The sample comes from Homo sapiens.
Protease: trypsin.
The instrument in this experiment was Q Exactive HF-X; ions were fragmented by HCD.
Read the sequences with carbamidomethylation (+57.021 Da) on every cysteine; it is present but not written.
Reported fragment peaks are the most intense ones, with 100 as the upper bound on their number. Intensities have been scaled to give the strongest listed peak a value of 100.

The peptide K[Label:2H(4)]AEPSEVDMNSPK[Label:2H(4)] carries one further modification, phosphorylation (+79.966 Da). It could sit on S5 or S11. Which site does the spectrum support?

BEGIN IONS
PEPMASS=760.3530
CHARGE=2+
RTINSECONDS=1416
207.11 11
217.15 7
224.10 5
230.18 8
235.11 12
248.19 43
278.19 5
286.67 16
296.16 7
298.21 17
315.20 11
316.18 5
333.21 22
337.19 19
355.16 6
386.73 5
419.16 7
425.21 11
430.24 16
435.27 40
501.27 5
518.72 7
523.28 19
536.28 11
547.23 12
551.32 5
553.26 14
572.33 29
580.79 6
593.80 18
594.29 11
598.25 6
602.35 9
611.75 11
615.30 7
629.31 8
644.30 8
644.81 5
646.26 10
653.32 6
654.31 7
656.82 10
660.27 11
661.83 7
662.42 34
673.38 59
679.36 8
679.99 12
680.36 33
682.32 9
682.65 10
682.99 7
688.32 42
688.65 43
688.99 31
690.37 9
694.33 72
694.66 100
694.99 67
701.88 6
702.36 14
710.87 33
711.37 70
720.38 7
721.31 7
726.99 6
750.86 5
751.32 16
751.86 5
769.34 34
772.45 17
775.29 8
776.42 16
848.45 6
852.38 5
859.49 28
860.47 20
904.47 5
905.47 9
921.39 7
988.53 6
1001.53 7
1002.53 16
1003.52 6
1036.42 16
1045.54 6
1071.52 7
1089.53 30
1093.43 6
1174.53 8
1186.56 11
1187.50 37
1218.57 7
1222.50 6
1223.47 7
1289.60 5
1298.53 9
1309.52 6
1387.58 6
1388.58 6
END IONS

The site of modification is S11; the peptide is K[Label:2H(4)]AEPSEVDMNS[Phospho]PK[Label:2H(4)]. The site that agrees with b10(2+) at 553.26, y5 at 660.27 and y6 at 775.29 is S11 and not S5.

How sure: confident, 98%
Annotation: 711.37 [prec-98(2+)]; 248.19 [y2]; 1187.50 [y10]; 1089.53 [y10-98]; 333.21 [b3]; 553.26 [b10(2+)]; 660.27 [y5]; 315.20 [b3-18]; 1298.53 [y11-18]; 230.18 [y2-18]; 1174.53 [b11-98]; 775.29 [y6]; 629.31 [b6-17]; 1218.57 [y11-98]; 1388.58 [y12 M+1]; 1387.58 [y12]; 1289.60 [y12-98]; 316.18 [b3-17]